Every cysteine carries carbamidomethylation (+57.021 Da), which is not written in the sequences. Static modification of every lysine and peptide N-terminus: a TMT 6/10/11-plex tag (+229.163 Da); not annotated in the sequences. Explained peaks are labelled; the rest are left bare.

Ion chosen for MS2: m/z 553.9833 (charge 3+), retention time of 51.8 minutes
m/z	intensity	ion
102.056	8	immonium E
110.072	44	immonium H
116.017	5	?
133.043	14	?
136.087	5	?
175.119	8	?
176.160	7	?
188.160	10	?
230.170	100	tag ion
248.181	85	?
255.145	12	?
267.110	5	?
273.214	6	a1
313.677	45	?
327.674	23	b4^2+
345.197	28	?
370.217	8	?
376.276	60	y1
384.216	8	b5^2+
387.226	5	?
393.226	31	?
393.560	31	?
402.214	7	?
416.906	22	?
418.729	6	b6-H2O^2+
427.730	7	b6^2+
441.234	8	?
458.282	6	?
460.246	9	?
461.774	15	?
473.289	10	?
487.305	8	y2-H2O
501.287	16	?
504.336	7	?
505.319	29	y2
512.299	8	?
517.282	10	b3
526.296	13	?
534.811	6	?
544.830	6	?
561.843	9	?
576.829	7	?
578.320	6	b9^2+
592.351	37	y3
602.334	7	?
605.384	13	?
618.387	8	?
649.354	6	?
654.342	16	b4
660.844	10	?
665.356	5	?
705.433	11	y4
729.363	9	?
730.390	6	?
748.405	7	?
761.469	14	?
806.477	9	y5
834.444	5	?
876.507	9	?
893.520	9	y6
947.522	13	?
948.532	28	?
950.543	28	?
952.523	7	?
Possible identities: {"ASEHLSTLSEK": "confident"}
Mods: only the fixed ones | Elemental formula: C66[13C]8H124N16[15N]2O24 | Theoretical neutral mass: 1658.9245 Da | Precursor mass error: +2.2 ppm | Intensity explained: 39% | Bonds covered: 8 of 10 | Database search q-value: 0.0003 | Source protein: Apolipoprotein A-I (APOA1, A0ABI7YH13) | Precursor neutral mass: 1658.928 Da | Stretches of unproven order: A1-E3

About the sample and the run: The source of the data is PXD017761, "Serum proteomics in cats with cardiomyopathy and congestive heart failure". Organism: Felis catus. Recorded for this sample: material: serum. Enzyme: trypsin. Mass spectrometer: Q Exactive.